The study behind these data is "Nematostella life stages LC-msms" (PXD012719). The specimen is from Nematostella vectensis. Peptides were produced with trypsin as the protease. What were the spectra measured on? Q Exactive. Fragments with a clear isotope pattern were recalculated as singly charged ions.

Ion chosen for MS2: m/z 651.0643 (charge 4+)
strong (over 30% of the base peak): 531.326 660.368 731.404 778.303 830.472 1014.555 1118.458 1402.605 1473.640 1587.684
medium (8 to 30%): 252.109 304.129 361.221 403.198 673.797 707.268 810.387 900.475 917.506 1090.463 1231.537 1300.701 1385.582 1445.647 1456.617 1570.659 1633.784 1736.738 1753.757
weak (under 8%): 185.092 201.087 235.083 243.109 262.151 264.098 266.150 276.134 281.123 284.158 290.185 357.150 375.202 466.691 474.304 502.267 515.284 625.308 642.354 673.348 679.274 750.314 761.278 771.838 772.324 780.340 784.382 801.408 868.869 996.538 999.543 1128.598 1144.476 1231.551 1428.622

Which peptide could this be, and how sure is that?
NHC[Carbamidomethyl]GTHAPGWLNGANPSVAEGIVSR
Chance of being right: 0.99
Close rivals: none

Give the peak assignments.
* 731.404 = y7
* 1587.684 = b15
* 531.326 = y5
* 1014.555 = y10
* 1402.605 = b13
* 1473.640 = b14
* 830.472 = y8
* 660.368 = y6
* 778.303 = b7
* 1118.458 = b10
* 1753.757 = b17-H2O
* 1231.537 = b11
* 1570.659 = b15-NH3
* 900.475 = y9-NH3
* 917.506 = y9
* 252.109 = b2
* 707.268 = b6
* 1090.463 = a10
* 1445.647 = a14
* 361.221 = y3
* 1456.617 = b14-NH3
* 1385.582 = b13-NH3
* 262.151 = y2
* 474.304 = y4
* 185.092 = int PS
* 235.083 = b4++
* 284.158 = int PSV
* 761.278 = b7-NH3
* 642.354 = y6-H2O
* 266.150 = int PSV-H2O
* 679.274 = a6
* 996.538 = y10-H2O
* 243.109 = int NGA
* 201.087 = int AE
* 625.308 = int PGWLNG
* 357.150 = int NGAN
* 750.314 = a7
* 466.691 = b9++
* 1128.598 = y11

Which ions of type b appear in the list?
b2, b4, b6, b7, b9, b10, b11, b13, b14 and b15.

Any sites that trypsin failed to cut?
Zero.

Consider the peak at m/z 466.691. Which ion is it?
The peak at m/z 466.691 belongs to b9++, i.e. the first 9 residues (NHCGTHAPG), charge 2+.

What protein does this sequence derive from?
UMOD/GP2/OIT3-like D8C domain-containing protein (NEMVEDRAFT_v1g242253, A7S1S9), residues 74 to 98.